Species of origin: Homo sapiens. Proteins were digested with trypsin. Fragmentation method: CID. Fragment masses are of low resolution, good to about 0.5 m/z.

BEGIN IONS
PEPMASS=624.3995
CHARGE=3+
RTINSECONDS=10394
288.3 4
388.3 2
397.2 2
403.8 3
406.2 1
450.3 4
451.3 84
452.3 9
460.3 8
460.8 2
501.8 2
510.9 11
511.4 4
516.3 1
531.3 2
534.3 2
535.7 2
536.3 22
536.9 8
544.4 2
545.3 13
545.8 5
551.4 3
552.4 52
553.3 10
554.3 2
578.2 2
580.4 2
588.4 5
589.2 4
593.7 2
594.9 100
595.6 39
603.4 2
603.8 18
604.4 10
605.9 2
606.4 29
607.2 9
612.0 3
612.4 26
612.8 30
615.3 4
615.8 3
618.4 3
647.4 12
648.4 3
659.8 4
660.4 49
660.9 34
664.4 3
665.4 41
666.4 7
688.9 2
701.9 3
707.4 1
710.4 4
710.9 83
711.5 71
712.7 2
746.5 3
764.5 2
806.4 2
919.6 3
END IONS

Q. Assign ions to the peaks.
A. y1 = 451.3 | y1 isotope = 452.3 | b6 2+ = 460.3 | b7 2+ = 510.9 | b8-H2O 2+ = 545.3 | y2 = 552.4 | y2 isotope = 553.3 | b9-H2O 2+ = 594.9 | b9 2+ = 603.8 | y3-H2O = 647.4 | b10 2+ = 660.4 | y3 = 665.4 | y3 isotope = 666.4 | b11 2+ = 710.9 | y4-H2O = 746.5 | y4 = 764.5 | b5 = 806.4 | b6 = 919.6

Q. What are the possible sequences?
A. [TMTpro]-AIFAVLTSVLTK[TMTpro]
Estimated probability: 99%

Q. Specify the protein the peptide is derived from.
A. General transcription factor 3C polypeptide 3 (GTF3C3, Q9Y5Q9), residues 611 to 622.